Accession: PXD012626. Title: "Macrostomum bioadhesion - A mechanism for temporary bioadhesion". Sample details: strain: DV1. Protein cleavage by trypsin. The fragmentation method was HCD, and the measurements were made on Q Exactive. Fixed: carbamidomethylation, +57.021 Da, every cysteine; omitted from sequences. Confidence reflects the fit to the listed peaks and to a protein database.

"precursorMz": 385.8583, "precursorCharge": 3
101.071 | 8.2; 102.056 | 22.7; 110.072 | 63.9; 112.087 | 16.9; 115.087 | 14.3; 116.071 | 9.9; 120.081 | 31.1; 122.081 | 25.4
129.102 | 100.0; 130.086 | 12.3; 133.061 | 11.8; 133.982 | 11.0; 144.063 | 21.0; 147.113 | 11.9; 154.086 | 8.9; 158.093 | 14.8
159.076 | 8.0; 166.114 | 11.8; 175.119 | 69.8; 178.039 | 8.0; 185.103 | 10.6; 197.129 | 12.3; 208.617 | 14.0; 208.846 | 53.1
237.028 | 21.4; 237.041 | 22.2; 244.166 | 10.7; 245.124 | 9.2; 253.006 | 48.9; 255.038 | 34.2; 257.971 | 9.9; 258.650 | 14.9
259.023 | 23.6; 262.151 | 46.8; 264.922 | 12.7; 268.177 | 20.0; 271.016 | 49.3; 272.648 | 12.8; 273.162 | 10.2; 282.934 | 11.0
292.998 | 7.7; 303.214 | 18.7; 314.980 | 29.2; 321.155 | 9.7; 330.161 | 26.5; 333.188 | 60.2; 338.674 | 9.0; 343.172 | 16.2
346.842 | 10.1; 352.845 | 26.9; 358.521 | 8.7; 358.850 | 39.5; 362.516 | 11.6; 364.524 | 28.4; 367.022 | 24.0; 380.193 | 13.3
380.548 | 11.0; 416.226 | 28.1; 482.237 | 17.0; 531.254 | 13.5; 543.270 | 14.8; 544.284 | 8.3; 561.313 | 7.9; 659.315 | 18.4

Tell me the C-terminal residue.
The residue is arginine (R).

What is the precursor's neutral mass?
A neutral mass of 1154.553 Da follows from (m/z − 1.00728) × 3.

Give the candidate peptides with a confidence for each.
- KRFEDM(ox)ASR, probability 99%

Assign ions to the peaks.
102.06 (E immonium), 112.09 (R-NH3 immonium), 120.08 (F immonium), 158.09 (y_1-NH3), 175.12 (y_1), 245.12 (y_2-NH3), 262.15 (y_2), 268.18 (b_2-NH3), 272.65 (b_4-NH3^2+), 330.16 (b_5-NH3^2+), 333.19 (y_3), 338.67 (b_5^2+), 364.52 (parent-CH4SO^3+), 416.23 (y_4-CH4SO), 531.25 (y_5-CH4SO), 544.28 (b_4-NH3), 561.31 (b_4), 659.32 (b_5-NH3)

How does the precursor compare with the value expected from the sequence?
A theoretical m/z of 385.8574 puts the error at +2.4 ppm.

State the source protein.
High mobility group protein (A0A1I8IJA4), residues 57 to 65; number of other genes with the same peptide: 1.

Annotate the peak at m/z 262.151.
For m/z 262.151, the assignment is y_2: the last 2 residues (SR), charge 1+.